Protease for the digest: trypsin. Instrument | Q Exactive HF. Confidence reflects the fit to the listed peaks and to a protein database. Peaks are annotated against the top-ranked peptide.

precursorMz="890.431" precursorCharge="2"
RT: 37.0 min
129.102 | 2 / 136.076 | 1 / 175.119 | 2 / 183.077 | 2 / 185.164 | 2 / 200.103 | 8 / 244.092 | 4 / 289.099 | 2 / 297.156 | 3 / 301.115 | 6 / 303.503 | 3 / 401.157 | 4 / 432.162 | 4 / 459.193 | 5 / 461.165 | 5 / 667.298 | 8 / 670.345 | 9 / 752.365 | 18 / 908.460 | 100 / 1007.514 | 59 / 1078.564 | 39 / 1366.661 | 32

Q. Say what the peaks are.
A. 908.460 (y9) | 1007.514 (y10) | 1078.564 (y11) | 1366.661 (y13) | 752.365 (y7) | 200.103 (int QA) | 301.115 (b3) | 244.092 (b2) | 175.119 (y1) | 289.099 (int C(+57.02)Q)

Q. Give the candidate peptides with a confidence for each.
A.
  DQGLC(+57.02)QAVGVSNFSAAR | fairly confident